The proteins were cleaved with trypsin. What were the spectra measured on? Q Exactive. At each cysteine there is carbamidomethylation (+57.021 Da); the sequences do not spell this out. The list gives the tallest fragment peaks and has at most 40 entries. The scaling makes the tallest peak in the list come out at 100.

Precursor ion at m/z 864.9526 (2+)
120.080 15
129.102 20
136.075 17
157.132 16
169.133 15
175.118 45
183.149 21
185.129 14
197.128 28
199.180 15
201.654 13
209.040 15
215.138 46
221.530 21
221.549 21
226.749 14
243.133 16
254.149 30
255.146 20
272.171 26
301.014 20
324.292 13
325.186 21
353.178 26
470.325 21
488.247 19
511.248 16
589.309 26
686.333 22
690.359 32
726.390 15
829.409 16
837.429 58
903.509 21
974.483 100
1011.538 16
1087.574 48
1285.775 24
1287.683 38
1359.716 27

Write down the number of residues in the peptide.
A total of 16 residues.

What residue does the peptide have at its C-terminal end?
Arginine, written R.

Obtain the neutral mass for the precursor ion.
Mass (neutral) 1727.891 Da, computed as (m/z − 1.00728) × 2.

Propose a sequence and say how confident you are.
ELGAASLLHFTSVMPR
Chance of being right: 99%

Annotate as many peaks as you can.
- 175.118: y1
- 272.171: y2
- 589.309: y5
- 690.359: y6
- 837.429: y7
- 974.483: y8
- 1087.574: y9
- 1287.683: y11
- 243.133: b2
- 255.146: y2-NH3
- 353.178: b4-H2O
- 511.248: b6-H2O
- 215.138: a2
- 120.080: imm(F)

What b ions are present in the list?
b2.

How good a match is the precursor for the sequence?
Since the calculated m/z is 864.9587, the error works out to -7.1 ppm.

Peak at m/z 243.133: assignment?
It is b2 at m/z 243.133: the first 2 residues (EL), charge 1+.